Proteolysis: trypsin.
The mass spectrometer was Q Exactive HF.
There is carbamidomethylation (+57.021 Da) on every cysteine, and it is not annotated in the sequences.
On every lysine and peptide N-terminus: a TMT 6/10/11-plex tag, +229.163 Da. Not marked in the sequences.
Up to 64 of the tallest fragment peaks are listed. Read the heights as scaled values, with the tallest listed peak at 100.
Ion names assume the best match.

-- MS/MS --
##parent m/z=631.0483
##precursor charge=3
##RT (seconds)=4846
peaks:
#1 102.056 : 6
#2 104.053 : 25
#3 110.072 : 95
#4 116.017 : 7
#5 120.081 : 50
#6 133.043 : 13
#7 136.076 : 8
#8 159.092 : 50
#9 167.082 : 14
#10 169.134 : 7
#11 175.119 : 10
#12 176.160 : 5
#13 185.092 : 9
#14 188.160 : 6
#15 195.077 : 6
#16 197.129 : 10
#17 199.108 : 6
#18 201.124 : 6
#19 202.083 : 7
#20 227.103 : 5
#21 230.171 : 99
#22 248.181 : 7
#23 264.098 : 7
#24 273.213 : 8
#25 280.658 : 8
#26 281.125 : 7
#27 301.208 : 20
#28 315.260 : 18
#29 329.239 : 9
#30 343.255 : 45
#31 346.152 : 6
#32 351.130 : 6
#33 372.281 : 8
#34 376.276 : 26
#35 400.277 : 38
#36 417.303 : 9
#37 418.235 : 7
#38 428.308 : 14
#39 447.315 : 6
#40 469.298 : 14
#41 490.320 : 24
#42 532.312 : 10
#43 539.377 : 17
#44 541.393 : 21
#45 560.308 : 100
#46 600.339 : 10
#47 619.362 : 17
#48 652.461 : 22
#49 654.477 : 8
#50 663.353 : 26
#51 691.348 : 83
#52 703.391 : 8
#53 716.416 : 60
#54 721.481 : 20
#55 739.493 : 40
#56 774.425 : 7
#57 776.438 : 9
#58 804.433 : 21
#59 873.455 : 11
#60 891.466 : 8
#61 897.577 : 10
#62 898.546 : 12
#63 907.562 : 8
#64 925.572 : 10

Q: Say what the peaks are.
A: y1 (376.276), y2 (490.320), y3 (619.362), y4 (716.416), b1 (343.255), b3 (539.377), b4 (652.461), b5 (739.493), b6 (925.572), y5-H2O 2+ (418.235), b5-H2O (721.481), b6-H2O (907.562), a1 (315.260), a6 (897.577), Imm-E (102.056), Imm-H (110.072), Imm-W (159.092), tag ion (230.171)

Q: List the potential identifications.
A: LPVLSWIHPENK
How sure: high, 99%